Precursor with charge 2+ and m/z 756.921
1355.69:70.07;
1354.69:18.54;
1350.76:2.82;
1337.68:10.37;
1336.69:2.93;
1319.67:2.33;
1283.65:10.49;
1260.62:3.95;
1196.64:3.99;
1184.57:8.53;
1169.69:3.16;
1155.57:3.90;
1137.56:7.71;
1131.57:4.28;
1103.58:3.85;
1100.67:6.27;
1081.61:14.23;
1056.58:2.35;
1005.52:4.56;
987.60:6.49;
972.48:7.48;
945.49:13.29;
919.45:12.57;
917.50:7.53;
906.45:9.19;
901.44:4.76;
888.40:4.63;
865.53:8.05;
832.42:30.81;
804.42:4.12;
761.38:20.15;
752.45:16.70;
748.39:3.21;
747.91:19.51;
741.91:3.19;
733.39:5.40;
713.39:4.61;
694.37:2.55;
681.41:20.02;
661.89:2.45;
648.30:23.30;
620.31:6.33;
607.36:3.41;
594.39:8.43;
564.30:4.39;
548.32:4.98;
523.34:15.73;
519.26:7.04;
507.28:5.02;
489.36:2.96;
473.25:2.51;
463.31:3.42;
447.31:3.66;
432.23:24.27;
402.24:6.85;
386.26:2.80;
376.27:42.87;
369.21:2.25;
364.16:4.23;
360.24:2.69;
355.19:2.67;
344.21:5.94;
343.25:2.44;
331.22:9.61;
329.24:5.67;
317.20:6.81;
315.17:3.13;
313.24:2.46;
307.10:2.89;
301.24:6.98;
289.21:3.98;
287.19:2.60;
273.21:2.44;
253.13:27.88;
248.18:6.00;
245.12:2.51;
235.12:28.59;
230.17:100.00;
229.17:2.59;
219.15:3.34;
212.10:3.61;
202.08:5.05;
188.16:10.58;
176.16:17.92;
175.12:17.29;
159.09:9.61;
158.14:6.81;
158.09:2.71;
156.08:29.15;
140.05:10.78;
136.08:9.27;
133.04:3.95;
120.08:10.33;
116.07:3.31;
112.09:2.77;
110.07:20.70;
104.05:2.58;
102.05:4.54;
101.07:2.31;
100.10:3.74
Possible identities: {"[TMT6plex]-SDSELASAFK[TMT6plex]": "confident, 99%"}
Mods: a TMT 6/10/11-plex tag on the N-terminus and a TMT 6/10/11-plex tag on K10
Matched intensity: 43%
Bonds covered: 9 of 9
Taxon: Nematostella vectensis
Measured neutral mass: 1511.827 Da
Fragment matches:
376.27 → y1
523.34 → y2
681.41 → y4
752.45 → y5
865.53 → y6
1081.61 → y8
1196.64 → y9
317.20 → b1
432.23 → b2
519.26 → b3
648.30 → b4
761.38 → b5
832.42 → b6
919.45 → b7
1137.56 → b9
901.44 → b7-H2O
972.48 → b8-H2O
289.21 → a1
620.31 → a4
733.39 → a5
747.91 → prec-H2O(2+)
102.05 → Imm-E
120.08 → Imm-F
230.17 → whole tag

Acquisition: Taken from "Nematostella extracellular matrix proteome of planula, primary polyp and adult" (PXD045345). In terms of species, the sample is from Nematostella vectensis. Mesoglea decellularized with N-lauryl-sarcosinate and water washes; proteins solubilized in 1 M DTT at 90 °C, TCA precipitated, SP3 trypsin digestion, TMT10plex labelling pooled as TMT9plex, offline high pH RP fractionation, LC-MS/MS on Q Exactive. Sample conditions: material: decellularized mesoglea (extracellular matrix). Proteins were proteolysed with trypsin. Mass spectrometer used: Q Exactive.